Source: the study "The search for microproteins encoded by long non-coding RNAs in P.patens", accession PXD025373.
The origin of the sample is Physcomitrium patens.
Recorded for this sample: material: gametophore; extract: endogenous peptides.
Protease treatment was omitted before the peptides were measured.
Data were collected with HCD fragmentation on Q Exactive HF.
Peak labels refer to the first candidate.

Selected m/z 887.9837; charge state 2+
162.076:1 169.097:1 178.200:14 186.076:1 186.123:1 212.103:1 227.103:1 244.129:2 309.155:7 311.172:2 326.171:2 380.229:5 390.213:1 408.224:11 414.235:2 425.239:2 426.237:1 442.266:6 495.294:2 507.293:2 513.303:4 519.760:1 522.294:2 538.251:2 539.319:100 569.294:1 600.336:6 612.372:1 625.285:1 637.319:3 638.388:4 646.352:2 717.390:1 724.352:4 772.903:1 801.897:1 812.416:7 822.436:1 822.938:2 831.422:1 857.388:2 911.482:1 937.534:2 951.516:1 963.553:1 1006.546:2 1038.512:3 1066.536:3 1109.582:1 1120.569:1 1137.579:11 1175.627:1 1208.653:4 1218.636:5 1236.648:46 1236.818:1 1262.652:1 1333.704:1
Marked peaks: int. PN = 212.103; int. PE = 227.103; int. DK = 244.129; int. PPN = 309.155; int. PNV = 311.172; int. PEV = 326.171; int. VPPN = 408.224; b4 = 414.235; y4-NH3 = 425.239; y4 = 442.266; b5-H2O = 495.294; b5 = 513.303; b10(2+) = 519.760; y5-NH3 = 522.294; int. PDPEV = 538.251; y5 = 539.319; b11(2+) = 569.294; b6 = 600.336; int. PDPEVV = 637.319; y6 = 638.388; b15(2+) = 772.903; b8 = 812.416; b16(2+) = 822.436; b16(2+) isotope = 822.938; y9 = 963.553; b10 = 1038.512; a11 = 1109.582; b11 = 1137.579; y11 = 1175.627; a12 = 1208.653; b12-H2O = 1218.636; b12 = 1236.648; b13 = 1333.704
Peptide: VADKVSPDPEVVPPNVL - 99%
Modified residues: none
Mass error: +0.9 ppm
Bonds covered: 10 of 16
Taxon: Physcomitrium patens
Neutral mass: 1773.953 Da
Residues whose order the peaks leave open: V1-K4, P7-D8, P9-E10, P14-N15